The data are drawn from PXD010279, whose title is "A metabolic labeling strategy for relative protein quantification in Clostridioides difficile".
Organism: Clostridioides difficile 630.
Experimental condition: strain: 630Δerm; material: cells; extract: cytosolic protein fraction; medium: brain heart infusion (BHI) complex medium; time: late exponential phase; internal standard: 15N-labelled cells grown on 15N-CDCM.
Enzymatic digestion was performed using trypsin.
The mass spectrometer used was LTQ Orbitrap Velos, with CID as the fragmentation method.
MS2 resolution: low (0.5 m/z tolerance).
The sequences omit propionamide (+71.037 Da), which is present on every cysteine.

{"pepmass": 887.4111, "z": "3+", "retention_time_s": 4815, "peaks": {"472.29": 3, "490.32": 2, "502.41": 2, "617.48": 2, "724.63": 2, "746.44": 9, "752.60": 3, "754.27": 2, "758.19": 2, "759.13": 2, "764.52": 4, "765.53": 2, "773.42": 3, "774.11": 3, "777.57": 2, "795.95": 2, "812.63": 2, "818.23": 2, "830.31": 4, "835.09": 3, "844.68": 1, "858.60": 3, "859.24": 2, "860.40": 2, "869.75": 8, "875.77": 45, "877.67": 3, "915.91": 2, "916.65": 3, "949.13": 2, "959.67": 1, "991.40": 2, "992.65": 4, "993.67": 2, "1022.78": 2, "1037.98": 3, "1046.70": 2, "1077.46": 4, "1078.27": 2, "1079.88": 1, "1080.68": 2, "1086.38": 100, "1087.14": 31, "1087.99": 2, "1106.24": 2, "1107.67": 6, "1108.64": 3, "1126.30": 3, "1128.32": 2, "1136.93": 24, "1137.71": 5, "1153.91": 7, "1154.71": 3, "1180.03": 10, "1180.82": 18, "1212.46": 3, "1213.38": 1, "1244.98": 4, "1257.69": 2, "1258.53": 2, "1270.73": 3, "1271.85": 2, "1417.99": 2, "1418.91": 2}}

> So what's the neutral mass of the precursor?
It is 2659.211 Da, since (m/z − 1.00728) × 3 gives that value.

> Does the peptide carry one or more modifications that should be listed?
The answer is no.

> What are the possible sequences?
GDESTPNEDGLKFYDDLFDELLK [0.99]

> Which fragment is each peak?
502.41  y4
764.52  y6 +FD
877.67  y7 +L
992.65  y8 +D
1107.67  y9 +D
1270.73  y10 +Y
773.42  y12(2+) +KF
858.60  y14(2+) +GL
1086.38  y18(2+)
1136.93  y19(2+) +T
1180.03  y20(2+) +S
490.32  b5
777.57  b14(2+)
835.09  b15(2+) +D
1022.78  b18(2+) +DLF
1257.69  b22(2+)
746.44  y6-18
472.29  b5-18
765.53  y6 M+1
993.67  y8 M+1
1108.64  y9 M+1
1271.85  y10 M+1